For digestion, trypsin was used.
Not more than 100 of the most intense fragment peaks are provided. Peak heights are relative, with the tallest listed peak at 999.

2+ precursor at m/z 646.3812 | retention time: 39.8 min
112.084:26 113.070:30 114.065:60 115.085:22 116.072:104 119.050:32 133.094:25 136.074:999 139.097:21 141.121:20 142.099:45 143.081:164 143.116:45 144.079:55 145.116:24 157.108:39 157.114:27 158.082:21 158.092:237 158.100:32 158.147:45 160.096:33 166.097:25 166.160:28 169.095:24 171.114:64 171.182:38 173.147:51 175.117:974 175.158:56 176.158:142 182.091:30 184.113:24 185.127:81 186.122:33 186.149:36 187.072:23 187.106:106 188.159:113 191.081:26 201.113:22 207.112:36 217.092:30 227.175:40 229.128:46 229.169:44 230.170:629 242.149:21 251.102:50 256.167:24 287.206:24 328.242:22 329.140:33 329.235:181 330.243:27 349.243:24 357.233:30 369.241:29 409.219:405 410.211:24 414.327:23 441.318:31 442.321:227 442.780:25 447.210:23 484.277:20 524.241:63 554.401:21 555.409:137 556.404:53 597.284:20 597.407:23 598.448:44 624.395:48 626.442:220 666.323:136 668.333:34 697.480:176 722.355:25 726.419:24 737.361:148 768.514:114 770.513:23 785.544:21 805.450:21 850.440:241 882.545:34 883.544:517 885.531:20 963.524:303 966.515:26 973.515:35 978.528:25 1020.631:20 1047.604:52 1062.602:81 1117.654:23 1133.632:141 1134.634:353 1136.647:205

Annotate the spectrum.
115.09 AA-CO internal
136.07 imm Y
143.08 AA internal
157.11 y1-H2O
158.09 y1-NH3
175.12 y1
185.13 LA internal
187.07 AD internal
227.18 LL internal
229.13 y2-NH3
230.17 cleaved tag
256.17 LAA internal
329.24 b1
409.22 y3
414.33 a2
442.32 b2
524.24 y4
555.41 b3
598.45 a4
626.44 b4
666.32 y6
697.48 b5
737.36 y7
768.51 b6
850.44 y8
883.54 b7
963.52 y9
1117.65 b9

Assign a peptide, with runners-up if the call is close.
(tmt)-VLLAAADYAR
Probability correct: 99%

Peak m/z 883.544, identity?
m/z 883.544 is identified as b7, representing the first 7 residues (VLLAAAD), charge 1+.

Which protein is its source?
PCI domain-containing protein (HaLaN_00435, A0A699YG05, Haematococcus lacustris), residues 214 to 223.

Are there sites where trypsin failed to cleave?
The peptide contains none.